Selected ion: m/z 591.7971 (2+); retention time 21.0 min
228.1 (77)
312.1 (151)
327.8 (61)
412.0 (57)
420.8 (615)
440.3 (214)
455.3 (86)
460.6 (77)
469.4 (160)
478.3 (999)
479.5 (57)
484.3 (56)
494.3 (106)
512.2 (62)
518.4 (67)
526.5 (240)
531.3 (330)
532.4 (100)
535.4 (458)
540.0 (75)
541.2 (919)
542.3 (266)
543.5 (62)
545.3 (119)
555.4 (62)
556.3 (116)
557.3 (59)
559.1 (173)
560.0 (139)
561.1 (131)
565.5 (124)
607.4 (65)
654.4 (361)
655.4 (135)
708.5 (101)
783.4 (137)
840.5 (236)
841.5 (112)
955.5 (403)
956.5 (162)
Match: LNN(+0.98)GEITQHR - 90%
PTMs: deamidation on N3 | Molecular formula: C48H79N17O18 | Calculated mass: 1181.5789 Da | Mass error: +0.6 ppm | Species: Homo sapiens | Measured neutral mass: 1181.580 Da | Residues the ladder does not order: H9-R10
Fragment assignments: 312.1 -> y2 | 440.3 -> y3 | 541.2 -> y4 | 654.4 -> y5 | 327.8 -> y5++ | 783.4 -> y6 | 840.5 -> y7 | 420.8 -> y7++ | 955.5 -> y8 | 478.3 -> y8++ | 535.4 -> y9++ | 228.1 -> b2 | 469.4 -> y8-H2O++ | 526.5 -> y9-H2O++ | 512.2 -> b5-NH3 | 542.3 -> y4 iso1 | 655.4 -> y5 iso1 | 841.5 -> y7 iso1 | 956.5 -> y8 iso1

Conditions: The sample analysed here came from Homo sapiens. The digest was prepared with trypsin. These are CID spectra acquired on LTQ Orbitrap Velos. Fragment masses are of low resolution, good to about 0.5 m/z.